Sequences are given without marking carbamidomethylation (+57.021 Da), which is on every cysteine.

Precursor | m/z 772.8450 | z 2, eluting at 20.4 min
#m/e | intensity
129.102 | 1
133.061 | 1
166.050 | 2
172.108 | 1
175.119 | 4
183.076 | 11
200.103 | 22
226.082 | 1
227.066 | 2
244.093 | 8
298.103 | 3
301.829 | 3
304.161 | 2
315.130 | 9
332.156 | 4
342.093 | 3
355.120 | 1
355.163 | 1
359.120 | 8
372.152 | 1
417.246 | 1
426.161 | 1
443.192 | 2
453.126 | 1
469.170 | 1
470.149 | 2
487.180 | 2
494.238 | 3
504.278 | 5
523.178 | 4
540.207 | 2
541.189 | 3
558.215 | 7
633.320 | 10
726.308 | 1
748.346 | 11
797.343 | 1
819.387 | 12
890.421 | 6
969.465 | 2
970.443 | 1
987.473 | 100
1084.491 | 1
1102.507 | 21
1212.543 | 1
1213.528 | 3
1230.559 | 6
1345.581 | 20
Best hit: AQDQDPAADESLER - 0.99
Elemental formula: C61H97N19O28
Monoisotopic mass: 1543.6750 Da
Mass error: +0.3 ppm
Share of listed intensity explained: 92%
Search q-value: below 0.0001
Organism: Sordaria macrospora
Observed mass: 1543.675 Da
Ions assigned: y1 (175.119); y2 (304.161); y3 (417.246); y4 (504.278); y5 (633.320); y6 (748.346); y7 (819.387); y8 (890.421); y9 (987.473); y9(2+) (494.238); y10 (1102.507); y11 (1230.559); y12 (1345.581); b2 (200.103); b3 (315.130); b4 (443.192); b5 (558.215); b7 (726.308); b8 (797.343); y9-H2O (969.465); y9-NH3 (970.443); y10-H2O (1084.491); y11-H2O (1212.543); y11-NH3 (1213.528); b2-NH3 (183.076); b3-NH3 (298.103); b4-NH3 (426.161); b5-H2O (540.207); b5-NH3 (541.189); a2 (172.108); int(QD) (244.093); int(DPAA) (355.163); int(DQD) (359.120); int(QDQ) (372.152); int(QDQD) (487.180)

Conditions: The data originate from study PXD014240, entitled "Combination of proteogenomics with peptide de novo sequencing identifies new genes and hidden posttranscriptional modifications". The sample was prepared from Sordaria macrospora. Experimental condition: strain: R19027 (wild type); genotype: wild type; genome: PRJNA391581; material: mycelium; time: 7 days; medium: BMM liquid medium; method: trypsin digestion, pH 8. The proteins underwent trypsin digestion.